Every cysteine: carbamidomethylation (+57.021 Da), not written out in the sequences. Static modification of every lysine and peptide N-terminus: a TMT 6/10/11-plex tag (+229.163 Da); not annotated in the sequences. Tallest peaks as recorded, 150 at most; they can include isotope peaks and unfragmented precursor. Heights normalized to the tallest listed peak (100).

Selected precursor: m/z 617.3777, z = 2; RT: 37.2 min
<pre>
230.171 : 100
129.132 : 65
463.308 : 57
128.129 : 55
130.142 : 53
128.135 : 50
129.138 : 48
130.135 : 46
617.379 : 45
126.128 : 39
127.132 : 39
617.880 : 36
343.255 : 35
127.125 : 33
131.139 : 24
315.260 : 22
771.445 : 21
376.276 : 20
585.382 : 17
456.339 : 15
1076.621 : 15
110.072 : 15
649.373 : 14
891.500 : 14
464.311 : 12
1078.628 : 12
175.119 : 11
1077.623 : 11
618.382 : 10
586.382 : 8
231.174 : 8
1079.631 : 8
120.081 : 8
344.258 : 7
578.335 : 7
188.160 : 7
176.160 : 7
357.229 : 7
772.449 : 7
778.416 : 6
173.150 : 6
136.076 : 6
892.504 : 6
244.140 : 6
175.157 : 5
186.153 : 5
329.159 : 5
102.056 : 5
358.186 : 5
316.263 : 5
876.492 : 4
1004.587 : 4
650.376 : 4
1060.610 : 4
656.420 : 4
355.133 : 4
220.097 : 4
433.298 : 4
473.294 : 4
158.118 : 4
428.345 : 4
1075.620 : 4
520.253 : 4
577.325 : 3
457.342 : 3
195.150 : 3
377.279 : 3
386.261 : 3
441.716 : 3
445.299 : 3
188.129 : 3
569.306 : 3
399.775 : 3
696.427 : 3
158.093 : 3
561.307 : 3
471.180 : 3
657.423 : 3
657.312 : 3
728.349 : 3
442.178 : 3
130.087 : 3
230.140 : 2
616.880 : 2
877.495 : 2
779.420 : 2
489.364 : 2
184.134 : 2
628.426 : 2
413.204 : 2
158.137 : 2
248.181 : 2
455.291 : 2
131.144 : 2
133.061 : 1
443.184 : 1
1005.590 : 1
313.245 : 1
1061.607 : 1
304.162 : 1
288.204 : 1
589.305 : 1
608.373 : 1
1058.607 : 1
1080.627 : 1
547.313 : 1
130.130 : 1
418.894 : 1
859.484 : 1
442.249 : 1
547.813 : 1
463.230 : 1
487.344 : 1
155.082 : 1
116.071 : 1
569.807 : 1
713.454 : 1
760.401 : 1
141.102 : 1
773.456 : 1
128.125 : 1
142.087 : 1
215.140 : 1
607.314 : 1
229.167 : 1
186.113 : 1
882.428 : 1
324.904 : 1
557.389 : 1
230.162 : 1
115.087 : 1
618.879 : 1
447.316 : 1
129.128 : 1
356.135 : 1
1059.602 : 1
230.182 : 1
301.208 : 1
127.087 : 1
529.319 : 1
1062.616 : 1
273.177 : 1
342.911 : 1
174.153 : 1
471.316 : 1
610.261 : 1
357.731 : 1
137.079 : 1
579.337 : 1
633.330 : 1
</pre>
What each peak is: [(376.28, "y(1) +K"), (463.31, "y(2) +S"), (578.34, "y(3) +D"), (649.37, "y(4) +A"), (778.42, "y(5) +E"), (891.50, "y(6) +L"), (343.26, "b(1) +L"), (456.34, "b(2) +L"), (585.38, "b(3) +E"), (656.42, "b(4) +A"), (771.45, "b(5) +D"), (445.30, "y(2)-18"), (561.31, "y(3)-17"), (760.40, "y(5)-18"), (315.26, "a(1)"), (428.35, "a(2)"), (557.39, "a(3)"), (628.43, "a(4)"), (608.37, "prec-18^2+"), (617.38, "prec^2+"), (102.06, "imm. E"), (230.17, "cleaved tag"), (126.13, "tag reporter"), (127.13, "tag reporter"), (127.13, "tag reporter"), (128.13, "tag reporter"), (128.13, "tag reporter"), (128.14, "tag reporter"), (129.13, "tag reporter"), (129.13, "tag reporter"), (129.14, "tag reporter"), (130.13, "tag reporter"), (130.14, "tag reporter"), (130.14, "tag reporter"), (131.14, "tag reporter"), (131.14, "tag reporter"), (231.17, "cleaved tag iso1"), (316.26, "a(1) iso1"), (344.26, "b(1) iso1"), (377.28, "y(1) iso1"), (457.34, "b(2) iso1"), (464.31, "y(2) iso1"), (579.34, "y(3) iso1"), (586.38, "b(3) iso1"), (617.88, "prec^2+ iso1"), (618.38, "prec^2+ iso2"), (618.88, "prec^2+ iso3"), (650.38, "y(4) iso1"), (657.42, "b(4) iso1"), (772.45, "b(5) iso1"), (773.46, "b(5) iso2"), (779.42, "y(5) iso1"), (892.50, "y(6) iso1")]
Proposed peptide: LLEADSK (confidence 99%)
Formula: C49[13C]8H98N10[15N]2O17 | Error: +2.1 ppm | Explained intensity: 77% | Bonds covered: 6 of 6 | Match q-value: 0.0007 | Precursor neutral mass: 1232.741 Da

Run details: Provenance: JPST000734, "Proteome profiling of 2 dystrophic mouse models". Species: Mus musculus. Conditions of this sample: strain: C57BL/6 background; material: tibialis anterior muscle; health: mixed: healthy and Duchenne muscular dystrophy models; multiplexed genotypes: wild type, mdx, mdx52 (3 mice each); fraction: IEF fraction 41. The digest was prepared with trypsin. For these measurements the instrument was Q Exactive and fragmentation was done by HCD.